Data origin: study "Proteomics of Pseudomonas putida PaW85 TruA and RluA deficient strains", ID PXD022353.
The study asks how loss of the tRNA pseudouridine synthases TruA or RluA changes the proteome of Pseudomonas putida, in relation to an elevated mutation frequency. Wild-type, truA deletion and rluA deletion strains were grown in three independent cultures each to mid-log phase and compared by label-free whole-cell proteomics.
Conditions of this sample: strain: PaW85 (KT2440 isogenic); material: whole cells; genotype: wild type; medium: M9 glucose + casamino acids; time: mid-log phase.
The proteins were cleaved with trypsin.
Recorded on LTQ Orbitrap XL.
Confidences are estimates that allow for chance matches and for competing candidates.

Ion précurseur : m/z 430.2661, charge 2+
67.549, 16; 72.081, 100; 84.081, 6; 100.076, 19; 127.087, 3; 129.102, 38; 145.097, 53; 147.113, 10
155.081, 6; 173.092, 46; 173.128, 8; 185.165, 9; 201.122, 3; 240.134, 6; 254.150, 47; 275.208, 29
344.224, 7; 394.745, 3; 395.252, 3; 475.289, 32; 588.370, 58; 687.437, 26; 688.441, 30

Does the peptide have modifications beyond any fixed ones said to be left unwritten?
Nope.

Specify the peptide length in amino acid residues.
Residue count: 8.

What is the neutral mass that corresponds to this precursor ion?
That works out to 858.518 Da: (m/z − 1.00728) × 2.

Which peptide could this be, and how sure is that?
ATVLAEKK
Posterior probability: 99%
Other contenders: nothing close

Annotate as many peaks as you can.
imm V (72.081) | imm K-NH3 (84.081) | y1-H2O (129.102) | a2 (145.097) | y1 (147.113) | b2-H2O (155.081) | b2 (173.092) | TV-CO internal (173.128) | TV internal (201.122) | b3-H2O (254.150) | y2 (275.208) | y6(2+) (344.224) | y7(2+) (394.745) | y4 (475.289) | y5 (588.370) | y6 (687.437)

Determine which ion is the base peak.
Assignment for m/z 72.081: imm V, i.e. the immonium ion of valine.